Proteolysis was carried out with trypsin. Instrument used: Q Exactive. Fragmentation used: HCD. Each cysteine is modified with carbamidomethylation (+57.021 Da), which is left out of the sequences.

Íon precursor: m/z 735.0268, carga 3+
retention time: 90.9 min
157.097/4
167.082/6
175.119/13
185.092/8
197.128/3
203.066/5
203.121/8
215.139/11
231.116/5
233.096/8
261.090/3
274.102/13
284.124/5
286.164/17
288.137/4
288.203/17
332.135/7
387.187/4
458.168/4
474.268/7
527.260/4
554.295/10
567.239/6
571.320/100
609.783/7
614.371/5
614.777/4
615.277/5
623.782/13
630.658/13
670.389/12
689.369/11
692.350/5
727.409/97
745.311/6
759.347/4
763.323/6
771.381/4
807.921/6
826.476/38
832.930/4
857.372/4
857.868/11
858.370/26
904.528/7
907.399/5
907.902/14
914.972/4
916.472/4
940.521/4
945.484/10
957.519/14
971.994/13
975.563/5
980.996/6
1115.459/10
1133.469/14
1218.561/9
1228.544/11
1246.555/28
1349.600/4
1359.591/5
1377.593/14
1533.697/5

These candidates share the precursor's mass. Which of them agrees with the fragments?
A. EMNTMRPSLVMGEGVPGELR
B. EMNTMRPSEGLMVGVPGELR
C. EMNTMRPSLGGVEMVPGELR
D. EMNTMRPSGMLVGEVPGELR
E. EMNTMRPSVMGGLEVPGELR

Candidate B: EMNTMRPSEGLMVGVPGELR. Per candidate, the matched b and y ions number 12 for A, 19 for B, 11 for C, 11 for D and 11 for E.

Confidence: firm, 99%
Annotated peaks:
157.097,int. VG
167.082,int. PS-H2O
175.119,y1
185.092,int. PS
197.128,int. VP
203.121,int. MV-CO
231.116,int. MV
233.096,a2
261.090,b2
274.102,int. SEG
284.124,int. PGE
286.164,y5²⁺
288.137,int. MVG
288.203,y2
387.187,int. SEGL
458.168,b4-H2O
474.268,y4
554.295,y5-NH3
567.239,b10²⁺
571.320,y5
614.777,b11-H2O²⁺
615.277,int. PSEGLM
623.782,b11²⁺
670.389,y6
727.409,y7
745.311,b6-H2O
763.323,b6
826.476,y8
914.972,y17²⁺
957.519,y9
971.994,y18²⁺
1115.459,b10-H2O
1133.469,b10
1218.561,a11
1228.544,b11-H2O
1246.555,b11
1349.600,a12
1359.591,b12-H2O
1377.593,b12
1533.697,b14